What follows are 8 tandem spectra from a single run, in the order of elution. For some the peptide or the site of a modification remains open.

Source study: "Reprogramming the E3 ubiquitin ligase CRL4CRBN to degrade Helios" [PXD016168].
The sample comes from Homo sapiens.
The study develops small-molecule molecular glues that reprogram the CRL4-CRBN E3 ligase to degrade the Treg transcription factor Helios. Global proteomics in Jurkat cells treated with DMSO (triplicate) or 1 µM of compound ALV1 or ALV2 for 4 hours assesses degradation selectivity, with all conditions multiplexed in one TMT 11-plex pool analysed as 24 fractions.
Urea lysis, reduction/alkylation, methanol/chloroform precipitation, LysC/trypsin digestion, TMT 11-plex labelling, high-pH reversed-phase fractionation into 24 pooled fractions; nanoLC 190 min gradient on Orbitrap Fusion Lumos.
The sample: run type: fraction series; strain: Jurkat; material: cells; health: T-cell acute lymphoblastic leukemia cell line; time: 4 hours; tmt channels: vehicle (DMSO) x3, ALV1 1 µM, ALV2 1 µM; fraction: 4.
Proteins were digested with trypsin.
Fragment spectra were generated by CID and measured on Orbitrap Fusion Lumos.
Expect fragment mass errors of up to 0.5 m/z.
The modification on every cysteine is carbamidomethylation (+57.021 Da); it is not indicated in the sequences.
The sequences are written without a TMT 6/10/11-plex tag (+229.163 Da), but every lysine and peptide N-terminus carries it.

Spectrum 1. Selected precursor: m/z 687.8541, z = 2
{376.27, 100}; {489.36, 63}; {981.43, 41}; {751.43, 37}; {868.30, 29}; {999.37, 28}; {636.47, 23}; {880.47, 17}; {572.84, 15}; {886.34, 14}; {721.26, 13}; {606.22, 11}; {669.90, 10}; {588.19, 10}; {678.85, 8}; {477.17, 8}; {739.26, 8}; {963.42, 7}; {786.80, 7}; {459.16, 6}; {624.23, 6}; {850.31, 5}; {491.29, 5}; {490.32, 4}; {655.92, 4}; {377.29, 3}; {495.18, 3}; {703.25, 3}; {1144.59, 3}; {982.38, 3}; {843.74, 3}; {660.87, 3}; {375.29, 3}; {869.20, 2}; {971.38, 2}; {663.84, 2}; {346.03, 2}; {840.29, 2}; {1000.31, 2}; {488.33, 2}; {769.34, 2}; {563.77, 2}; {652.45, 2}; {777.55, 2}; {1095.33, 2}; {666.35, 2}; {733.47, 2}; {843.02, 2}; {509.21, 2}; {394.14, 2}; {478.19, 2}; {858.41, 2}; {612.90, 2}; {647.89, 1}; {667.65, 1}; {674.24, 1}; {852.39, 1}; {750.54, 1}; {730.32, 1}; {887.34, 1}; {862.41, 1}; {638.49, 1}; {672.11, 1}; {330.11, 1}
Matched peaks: no ion series assigned
Possible identities: no confident match

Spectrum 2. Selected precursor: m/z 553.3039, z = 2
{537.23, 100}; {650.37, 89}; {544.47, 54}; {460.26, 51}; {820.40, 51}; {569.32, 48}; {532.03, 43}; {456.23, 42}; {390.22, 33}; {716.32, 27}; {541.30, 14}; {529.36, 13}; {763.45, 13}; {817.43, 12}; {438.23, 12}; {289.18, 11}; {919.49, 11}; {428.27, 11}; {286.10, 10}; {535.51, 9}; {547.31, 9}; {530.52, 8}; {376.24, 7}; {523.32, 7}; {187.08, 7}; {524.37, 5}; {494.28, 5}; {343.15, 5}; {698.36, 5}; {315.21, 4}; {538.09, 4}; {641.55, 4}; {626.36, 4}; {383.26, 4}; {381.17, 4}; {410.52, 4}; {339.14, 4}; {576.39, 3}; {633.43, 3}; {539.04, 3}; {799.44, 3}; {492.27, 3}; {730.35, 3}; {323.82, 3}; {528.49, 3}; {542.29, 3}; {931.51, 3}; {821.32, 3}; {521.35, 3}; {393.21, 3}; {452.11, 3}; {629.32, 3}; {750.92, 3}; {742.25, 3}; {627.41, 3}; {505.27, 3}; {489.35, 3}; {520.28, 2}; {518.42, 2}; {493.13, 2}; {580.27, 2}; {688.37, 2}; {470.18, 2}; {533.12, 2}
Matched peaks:
ion	m/z
y(3) +GGR	289.18
y(4) +S	376.24
y(7) +AQL	688.37
b(5)	730.35
b(6) +S	817.43
b(8) +GG	931.51
b(6)-H2O	799.44
a(2)	390.22
p-H2O^2+	544.47
Possible identities:
- MGAQLSGGR (0.40)

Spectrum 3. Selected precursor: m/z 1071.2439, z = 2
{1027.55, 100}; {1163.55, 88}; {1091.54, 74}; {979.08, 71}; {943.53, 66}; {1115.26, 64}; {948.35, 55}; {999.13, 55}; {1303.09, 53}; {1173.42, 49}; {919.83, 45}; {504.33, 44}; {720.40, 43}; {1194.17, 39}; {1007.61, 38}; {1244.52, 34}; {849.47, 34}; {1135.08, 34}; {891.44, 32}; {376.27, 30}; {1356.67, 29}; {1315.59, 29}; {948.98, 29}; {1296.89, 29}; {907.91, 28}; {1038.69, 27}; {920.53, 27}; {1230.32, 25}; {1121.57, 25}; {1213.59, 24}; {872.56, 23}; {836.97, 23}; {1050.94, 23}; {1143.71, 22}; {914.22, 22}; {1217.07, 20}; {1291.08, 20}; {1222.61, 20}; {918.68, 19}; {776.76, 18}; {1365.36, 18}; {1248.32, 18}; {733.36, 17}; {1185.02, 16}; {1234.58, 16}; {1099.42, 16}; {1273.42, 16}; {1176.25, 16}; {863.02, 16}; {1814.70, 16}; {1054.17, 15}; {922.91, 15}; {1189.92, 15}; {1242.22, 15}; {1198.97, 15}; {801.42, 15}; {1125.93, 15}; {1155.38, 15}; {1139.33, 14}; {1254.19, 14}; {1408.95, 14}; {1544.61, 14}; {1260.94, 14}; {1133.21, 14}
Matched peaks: no ion series assigned
Possible identities: no confident match

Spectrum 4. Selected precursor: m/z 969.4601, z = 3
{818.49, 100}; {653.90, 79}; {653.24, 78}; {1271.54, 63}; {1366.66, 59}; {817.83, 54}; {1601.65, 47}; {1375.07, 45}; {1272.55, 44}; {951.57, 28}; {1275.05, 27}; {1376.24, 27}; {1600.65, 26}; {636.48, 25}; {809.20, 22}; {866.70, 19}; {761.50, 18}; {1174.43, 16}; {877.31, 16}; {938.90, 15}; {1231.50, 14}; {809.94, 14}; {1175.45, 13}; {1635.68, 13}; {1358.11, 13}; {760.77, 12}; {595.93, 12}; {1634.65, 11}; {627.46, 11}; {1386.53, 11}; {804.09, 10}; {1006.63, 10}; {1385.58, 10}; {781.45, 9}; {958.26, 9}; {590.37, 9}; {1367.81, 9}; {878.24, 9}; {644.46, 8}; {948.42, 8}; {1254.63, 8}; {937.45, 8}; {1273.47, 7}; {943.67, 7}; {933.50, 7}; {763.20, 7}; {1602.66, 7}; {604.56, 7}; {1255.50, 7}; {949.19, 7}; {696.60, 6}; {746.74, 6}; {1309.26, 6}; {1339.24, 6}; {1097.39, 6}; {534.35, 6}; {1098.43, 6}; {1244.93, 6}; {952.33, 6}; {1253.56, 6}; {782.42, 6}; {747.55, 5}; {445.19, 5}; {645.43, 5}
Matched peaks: no ion series assigned
Possible identities: unknown

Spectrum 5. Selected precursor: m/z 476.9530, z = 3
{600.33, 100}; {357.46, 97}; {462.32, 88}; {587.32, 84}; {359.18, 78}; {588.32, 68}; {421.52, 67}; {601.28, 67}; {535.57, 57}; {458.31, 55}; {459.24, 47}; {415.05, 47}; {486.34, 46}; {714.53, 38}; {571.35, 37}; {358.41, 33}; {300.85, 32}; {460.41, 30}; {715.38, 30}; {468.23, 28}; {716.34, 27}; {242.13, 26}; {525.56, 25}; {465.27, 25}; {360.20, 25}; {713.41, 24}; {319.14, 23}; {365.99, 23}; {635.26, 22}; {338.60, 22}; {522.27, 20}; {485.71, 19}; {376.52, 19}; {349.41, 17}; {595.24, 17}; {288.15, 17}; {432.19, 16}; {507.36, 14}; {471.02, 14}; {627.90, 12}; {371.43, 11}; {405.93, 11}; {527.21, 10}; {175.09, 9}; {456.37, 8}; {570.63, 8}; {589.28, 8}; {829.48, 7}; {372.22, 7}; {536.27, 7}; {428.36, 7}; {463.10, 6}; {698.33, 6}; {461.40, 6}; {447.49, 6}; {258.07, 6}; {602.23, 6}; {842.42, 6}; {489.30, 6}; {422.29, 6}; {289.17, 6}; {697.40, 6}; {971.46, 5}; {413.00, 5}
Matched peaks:
ion	m/z
y(1) +R	175.09
y(2) +L	288.15
y(4) +VA	458.31
y(5) +E	587.32
y(7)^2+ +LQ	415.05
b(3) +ELQ	600.33
b(4) +L	713.41
b(5)^2+ +Q	421.52
b(6)^2+ +E	485.71
y(6)-H2O	697.40
y(6)-NH3	698.33
y(6)-H2O^2+	349.41
y(7)-H2O^2+	405.93
y(3) or b(1)	359.18
y(9)^2+ or b(7)^2+	535.57
Possible identities:
- ELQLQEVALR as its M+1 isotope (0.90)
Mods: only the fixed ones
Bond coverage: 6 of 9
Stretches of unproven order: E1-Q3, V7-A8

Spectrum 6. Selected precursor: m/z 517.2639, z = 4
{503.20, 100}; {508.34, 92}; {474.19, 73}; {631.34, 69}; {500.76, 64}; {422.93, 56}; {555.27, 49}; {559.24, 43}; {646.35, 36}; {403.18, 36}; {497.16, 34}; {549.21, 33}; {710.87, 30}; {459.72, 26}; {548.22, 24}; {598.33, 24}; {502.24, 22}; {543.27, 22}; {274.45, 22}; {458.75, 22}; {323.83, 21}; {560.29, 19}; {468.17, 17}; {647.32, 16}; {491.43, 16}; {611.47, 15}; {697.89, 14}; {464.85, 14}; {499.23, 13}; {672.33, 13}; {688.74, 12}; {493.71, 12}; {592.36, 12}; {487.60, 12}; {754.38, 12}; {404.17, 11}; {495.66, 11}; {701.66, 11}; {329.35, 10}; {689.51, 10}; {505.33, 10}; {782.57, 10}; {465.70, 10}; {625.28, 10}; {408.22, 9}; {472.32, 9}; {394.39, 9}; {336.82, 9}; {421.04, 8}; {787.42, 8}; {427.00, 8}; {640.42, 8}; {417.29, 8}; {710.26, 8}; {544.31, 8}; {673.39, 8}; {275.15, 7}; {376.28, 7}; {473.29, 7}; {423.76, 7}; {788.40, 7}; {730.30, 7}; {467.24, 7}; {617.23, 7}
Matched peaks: no ion series assigned
Possible identities: not identified

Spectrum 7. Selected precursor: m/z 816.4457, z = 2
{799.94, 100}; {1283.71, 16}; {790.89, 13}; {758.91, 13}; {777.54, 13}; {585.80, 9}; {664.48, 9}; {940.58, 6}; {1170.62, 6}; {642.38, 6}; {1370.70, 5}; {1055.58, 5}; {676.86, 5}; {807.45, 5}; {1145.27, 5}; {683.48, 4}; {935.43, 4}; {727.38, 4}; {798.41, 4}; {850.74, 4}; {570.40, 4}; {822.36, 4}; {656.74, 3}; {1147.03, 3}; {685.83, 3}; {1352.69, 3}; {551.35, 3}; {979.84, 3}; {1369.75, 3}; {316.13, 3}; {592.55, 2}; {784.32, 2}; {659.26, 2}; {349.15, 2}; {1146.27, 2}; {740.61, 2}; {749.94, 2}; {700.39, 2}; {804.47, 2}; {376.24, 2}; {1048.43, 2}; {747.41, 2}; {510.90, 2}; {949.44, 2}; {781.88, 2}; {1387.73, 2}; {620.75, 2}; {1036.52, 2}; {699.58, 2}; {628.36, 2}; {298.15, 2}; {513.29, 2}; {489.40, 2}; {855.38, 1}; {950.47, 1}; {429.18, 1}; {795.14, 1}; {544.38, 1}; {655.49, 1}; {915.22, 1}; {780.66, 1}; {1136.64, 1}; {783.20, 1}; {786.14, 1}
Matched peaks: no ion series assigned
Possible identities: unidentified

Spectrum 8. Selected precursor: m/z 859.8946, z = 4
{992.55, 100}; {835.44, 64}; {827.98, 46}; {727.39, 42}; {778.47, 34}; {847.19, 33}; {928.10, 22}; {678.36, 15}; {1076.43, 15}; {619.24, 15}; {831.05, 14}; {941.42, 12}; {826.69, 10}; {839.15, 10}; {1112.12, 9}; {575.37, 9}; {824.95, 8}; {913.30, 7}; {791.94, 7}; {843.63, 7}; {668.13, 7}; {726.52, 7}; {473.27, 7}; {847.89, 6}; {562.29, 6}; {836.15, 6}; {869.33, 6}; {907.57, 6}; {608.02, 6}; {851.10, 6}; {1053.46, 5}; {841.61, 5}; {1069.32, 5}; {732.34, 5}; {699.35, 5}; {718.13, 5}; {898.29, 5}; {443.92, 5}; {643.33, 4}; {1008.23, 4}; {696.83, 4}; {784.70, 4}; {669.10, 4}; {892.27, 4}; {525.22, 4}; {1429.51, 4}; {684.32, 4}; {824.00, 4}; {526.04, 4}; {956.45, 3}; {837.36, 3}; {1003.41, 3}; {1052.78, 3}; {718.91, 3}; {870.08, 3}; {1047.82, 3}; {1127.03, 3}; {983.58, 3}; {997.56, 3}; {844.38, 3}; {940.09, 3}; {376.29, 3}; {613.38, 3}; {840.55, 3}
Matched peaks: no ion series assigned
Possible identities: none found